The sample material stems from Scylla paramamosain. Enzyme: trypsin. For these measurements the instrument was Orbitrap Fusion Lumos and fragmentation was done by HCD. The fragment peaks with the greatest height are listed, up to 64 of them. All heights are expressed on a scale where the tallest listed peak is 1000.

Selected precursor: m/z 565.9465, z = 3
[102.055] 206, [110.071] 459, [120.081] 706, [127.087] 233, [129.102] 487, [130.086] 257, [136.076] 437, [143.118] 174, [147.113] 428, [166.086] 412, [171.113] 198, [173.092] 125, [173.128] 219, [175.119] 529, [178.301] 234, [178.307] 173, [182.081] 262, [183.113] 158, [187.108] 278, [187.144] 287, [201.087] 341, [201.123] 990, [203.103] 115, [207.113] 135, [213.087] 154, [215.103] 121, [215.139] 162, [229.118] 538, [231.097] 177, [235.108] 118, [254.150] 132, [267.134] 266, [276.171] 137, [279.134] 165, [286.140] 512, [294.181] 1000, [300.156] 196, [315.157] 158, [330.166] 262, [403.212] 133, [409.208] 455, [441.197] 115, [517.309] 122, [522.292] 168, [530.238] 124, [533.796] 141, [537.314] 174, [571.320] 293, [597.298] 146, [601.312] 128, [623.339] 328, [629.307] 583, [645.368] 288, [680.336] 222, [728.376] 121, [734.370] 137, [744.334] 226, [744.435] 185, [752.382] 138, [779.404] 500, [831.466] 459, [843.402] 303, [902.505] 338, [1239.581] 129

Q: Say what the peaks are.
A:
147.11,y1 +K
294.18,y2 +F
409.21,y3 +D
522.29,y4 +I
623.34,y5 +T
752.38,y6 +E
403.21,b3 +VM[+15.9949]R
629.31,b5 +PE
315.16,b5^2+
728.38,b6 +V
843.40,b7 +D
129.10,y1-H2O
130.09,y1-NH3
276.17,y2-H2O
734.37,y6-H2O
183.11,b2-CH4SO
779.40,b7-CH4SO
601.31,a5
330.17,TID internal
441.20,PEVD internal
530.24,M[+15.9949]RPE internal
102.06,imm. E
120.08,imm. F

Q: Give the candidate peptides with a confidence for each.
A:
* VM[+15.9949]RPEVDTETIDFK (confidence 99%)
Another precursor seems to contribute: DLASVQTLQR, 2+, precursor 565.81. Ions: y1 175.12, b2 229.12, b3 300.16, y4 517.31, y5 645.37, y6 744.44, y7 831.47, y8 902.51